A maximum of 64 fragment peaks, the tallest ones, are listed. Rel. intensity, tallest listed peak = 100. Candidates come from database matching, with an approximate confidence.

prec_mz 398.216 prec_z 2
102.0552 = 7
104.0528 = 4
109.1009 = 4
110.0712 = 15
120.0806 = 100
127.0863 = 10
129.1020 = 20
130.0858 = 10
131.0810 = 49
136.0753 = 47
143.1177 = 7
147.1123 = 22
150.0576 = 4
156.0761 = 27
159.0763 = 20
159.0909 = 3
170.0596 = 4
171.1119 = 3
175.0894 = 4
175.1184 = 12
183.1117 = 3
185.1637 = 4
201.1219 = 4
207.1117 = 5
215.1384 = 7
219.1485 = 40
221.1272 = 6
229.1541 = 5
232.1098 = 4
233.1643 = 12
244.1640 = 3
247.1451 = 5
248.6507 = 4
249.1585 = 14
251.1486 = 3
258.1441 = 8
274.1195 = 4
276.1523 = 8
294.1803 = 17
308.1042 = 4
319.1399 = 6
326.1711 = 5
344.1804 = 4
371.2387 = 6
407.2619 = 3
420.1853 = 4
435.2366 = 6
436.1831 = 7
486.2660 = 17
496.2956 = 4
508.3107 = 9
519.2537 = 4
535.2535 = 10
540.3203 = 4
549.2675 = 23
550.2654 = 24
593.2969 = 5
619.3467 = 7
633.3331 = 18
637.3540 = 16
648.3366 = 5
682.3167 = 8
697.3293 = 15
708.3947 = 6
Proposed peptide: SAETIFK - 75%; else TGETIFK - 20%
Annotated peaks for the leading candidate: {"102.0552": "imm. E", "120.0806": "imm. F", "129.1020": "y1-H2O+", "130.0858": "y1-NH3+", "131.0810": "a2+", "147.1123": "y1+", "159.0763": "b2+", "294.1803": "y2+", "326.1711": "int(ETI-H2O)", "344.1804": "int(ETI)", "407.2619": "y3+", "508.3107": "y4+", "619.3467": "y5-H2O+", "637.3540": "y5+", "708.3947": "y6+"}

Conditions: The sample is from Arabidopsis thaliana. Anthers at flower stages 12-15 were collected; proteins were immunoprecipitated via the FLAG or GFP tag and analysed by LC-MS/MS on an LTQ instrument. Proteins were subjected to digestion with trypsin. The instrument was LTQ, and the fragmentation method was HCD.